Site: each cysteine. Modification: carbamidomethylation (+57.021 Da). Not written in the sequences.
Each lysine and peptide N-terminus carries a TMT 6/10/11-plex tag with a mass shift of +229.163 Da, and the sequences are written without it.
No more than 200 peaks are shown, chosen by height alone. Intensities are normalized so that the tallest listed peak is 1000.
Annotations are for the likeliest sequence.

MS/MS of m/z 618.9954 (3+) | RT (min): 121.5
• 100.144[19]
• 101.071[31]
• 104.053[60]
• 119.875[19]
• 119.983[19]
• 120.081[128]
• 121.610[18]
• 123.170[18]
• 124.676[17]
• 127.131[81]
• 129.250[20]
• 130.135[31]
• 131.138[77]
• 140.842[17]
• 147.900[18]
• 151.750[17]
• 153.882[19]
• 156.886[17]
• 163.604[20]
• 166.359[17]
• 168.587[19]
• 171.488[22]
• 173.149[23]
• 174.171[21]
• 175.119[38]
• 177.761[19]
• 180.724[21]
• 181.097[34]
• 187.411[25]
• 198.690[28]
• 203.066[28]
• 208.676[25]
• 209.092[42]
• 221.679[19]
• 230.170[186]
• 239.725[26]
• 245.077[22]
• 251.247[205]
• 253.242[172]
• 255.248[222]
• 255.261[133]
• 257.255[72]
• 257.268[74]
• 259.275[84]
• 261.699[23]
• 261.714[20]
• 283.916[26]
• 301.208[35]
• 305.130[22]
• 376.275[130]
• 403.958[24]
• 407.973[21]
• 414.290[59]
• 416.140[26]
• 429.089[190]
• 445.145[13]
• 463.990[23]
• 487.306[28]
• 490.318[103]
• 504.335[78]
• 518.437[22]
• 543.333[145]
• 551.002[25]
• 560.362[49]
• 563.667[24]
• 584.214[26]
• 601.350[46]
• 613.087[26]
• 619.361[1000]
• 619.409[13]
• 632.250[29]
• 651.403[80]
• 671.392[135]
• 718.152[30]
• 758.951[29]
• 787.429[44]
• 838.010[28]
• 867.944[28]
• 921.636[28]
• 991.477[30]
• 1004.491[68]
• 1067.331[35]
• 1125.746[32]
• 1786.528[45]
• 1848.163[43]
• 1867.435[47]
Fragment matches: y1 +K = 376.28, y2 +Q = 504.34, y3 +F = 651.40, b1 +A = 301.21, b2 +L = 414.29, b3 +E = 543.33, b4 +Q = 671.39, b7 +MSD = 1004.49, y2-NH3 = 487.31, Q immonium = 101.07, M immonium = 104.05, F immonium = 120.08, cleaved tag = 230.17, reporter ion = 127.13, reporter ion = 130.14, reporter ion = 131.14
Candidate: ALEQMSDEAFQK (0.99)
Chemical formula: C75[13C]8H133N17[15N]2O26S
Monoisotopic mass: 1853.9599 Da
Bond coverage: 8 of 11
Protein match: Insulin-degrading enzyme (A0A3Q2FJJ0)
Protein positions: 796-807
Measured neutral mass: 1853.964 Da

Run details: Organism of origin: Cyprinodon variegatus. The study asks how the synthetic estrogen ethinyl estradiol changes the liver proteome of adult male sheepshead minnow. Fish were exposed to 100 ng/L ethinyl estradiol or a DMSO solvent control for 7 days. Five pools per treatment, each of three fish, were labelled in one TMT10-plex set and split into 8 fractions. Recorded for this sample: run type: fraction series; material: liver; sex: male; TMT mix: 5 ethinyl estradiol 100 ng/L pools and 5 solvent control (DMSO) pools; time: 7 days exposure. Protein cleavage by trypsin. MS used: LTQ Orbitrap Elite.